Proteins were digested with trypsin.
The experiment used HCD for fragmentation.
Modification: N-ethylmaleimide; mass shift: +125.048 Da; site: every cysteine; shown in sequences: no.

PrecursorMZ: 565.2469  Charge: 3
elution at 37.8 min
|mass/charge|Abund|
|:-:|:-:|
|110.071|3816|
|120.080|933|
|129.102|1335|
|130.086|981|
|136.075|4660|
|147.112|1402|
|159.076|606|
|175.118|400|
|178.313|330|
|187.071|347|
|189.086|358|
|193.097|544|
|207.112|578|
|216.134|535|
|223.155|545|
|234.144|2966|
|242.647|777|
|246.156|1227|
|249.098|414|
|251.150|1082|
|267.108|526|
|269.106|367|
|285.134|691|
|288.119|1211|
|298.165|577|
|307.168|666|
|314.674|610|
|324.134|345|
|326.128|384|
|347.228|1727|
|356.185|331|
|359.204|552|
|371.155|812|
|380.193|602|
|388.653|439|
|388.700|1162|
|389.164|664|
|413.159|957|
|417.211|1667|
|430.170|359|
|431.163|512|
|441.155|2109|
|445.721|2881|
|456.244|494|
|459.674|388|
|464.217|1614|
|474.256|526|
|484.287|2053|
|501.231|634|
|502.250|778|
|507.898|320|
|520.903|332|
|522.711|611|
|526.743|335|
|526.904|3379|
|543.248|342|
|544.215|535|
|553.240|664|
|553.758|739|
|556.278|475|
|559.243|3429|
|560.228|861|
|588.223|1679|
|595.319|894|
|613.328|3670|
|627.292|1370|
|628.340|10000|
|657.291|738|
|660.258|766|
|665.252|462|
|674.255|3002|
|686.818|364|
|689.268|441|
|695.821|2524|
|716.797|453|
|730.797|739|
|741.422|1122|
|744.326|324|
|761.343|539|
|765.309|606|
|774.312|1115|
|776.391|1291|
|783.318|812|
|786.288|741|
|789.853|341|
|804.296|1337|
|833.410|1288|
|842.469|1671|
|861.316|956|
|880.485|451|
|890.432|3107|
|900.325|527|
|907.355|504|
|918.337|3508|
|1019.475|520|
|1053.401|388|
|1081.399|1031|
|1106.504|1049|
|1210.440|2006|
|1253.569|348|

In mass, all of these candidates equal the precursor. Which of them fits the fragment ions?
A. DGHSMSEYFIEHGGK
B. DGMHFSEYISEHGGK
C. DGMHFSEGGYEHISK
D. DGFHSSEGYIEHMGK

Option: C; peptide: DGMHFSEGGYEHISK.

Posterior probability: 99%
Interpreted peaks: 147.112 (y1), 234.144 (y2), 347.228 (y3), 484.287 (y4), 242.647 (y4^2+), 613.328 (y5), 307.168 (y5^2+), 776.391 (y6), 388.700 (y6^2+), 833.410 (y7), 417.211 (y7^2+), 890.432 (y8), 445.721 (y8^2+), 1019.475 (y9), 1106.504 (y10), 553.758 (y10^2+), 1253.569 (y11), 627.292 (y11^2+), 695.821 (y12^2+), 464.217 (y12^3+), 761.343 (y13^2+), 507.898 (y13^3+), 789.853 (y14^2+), 526.904 (y14^3+), 441.155 (b4), 588.223 (b5), 804.296 (b7), 861.316 (b8), 431.163 (b8^2+), 918.337 (b9), 459.674 (b9^2+), 1081.399 (b10), 1210.440 (b11), 674.255 (b12^2+), 730.797 (b13^2+), 774.312 (b14^2+), 129.102 (y1-H2O), 130.086 (y1-NH3), 216.134 (y2-H2O), 595.319 (y5-H2O), 298.165 (y5-H2O^2+), 501.231 (y9-H2O^2+), 686.818 (y12-H2O^2+), 786.288 (b7-H2O), 900.325 (b9-H2O), 665.252 (b12-H2O^2+), 765.309 (b14-H2O^2+), 413.159 (a4), 560.228 (a5), 1053.401 (a10), 559.243 (parent-H2O^3+), 187.071 (internal EG), 223.155 (internal HI-CO), 249.098 (internal EH-H2O), 251.150 (internal HI), 267.108 (internal EH), 269.106 (internal MH), 285.134 (internal HF), 326.128 (internal GMH), 380.193 (internal EHI), 430.170 (internal YEH), 110.071 (H immonium), 120.080 (F immonium), 136.075 (Y immonium)
Looks chimeric with: TGETLPVADAR (2+, m/z 565.30): 159.076 (b2), 175.118 (y1), 246.156 (y2), 288.119 (b3), 389.164 (b4), 502.250 (b5), 628.340 (y6), 741.422 (y7), 842.469 (y8)